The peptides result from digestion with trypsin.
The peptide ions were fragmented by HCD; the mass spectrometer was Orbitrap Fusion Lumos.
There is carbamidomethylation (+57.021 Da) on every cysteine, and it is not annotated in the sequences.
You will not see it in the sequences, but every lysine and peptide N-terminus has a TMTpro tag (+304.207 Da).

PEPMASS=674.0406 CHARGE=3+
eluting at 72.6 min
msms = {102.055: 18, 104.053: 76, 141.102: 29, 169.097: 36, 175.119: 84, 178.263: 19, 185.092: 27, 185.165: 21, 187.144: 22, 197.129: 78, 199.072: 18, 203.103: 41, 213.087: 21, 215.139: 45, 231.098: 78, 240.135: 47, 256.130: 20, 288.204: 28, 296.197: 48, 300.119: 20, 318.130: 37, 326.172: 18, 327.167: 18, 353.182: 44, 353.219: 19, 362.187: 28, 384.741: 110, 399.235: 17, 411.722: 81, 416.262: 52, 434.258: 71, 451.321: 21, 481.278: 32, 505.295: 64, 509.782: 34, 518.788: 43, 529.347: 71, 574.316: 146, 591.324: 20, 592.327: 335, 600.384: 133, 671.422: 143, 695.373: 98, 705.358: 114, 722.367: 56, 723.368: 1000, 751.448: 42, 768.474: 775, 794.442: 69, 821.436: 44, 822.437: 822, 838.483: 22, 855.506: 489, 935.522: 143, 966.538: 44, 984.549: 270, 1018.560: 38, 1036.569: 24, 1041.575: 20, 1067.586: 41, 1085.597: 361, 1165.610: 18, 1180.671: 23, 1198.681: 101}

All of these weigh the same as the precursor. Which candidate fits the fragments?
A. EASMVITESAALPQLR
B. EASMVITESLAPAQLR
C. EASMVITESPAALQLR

Answer C: EASMVITESPAALQLR. b and y ion matches: 17 for A, 17 for B and 20 for C.

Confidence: confident, 99%
Fragment ions:
102.055 → imm E
104.053 → imm M
141.102 → int PA-CO
169.097 → int PA
175.119 → y1
185.092 → int SP
187.144 → int IT-CO
197.129 → int IT-H2O
203.103 → int TE-CO
213.087 → int TE-H2O
215.139 → int IT
231.098 → int TE
240.135 → int PAA
256.130 → int SPA
288.204 → y2
300.119 → int TES-H2O
318.130 → int TES
327.167 → int SPAA
353.219 → int PAAL
384.741 → y7^2
399.235 → y3-NH3
416.262 → y3
434.258 → b1
481.278 → int PAALQ
505.295 → b2
529.347 → y4
574.316 → b3-H2O
592.327 → b3
600.384 → y5
671.422 → y6
695.373 → a4
705.358 → b4-H2O
723.368 → b4
751.448 → y7-NH3
768.474 → y7
794.442 → a5
822.437 → b5
838.483 → y8-NH3
855.506 → y8
935.522 → b6
966.538 → y9-H2O
984.549 → y9
1018.560 → b7-H2O
1036.569 → b7
1067.586 → y10-H2O
1085.597 → y10
1165.610 → b8
1180.671 → y11-H2O
1198.681 → y11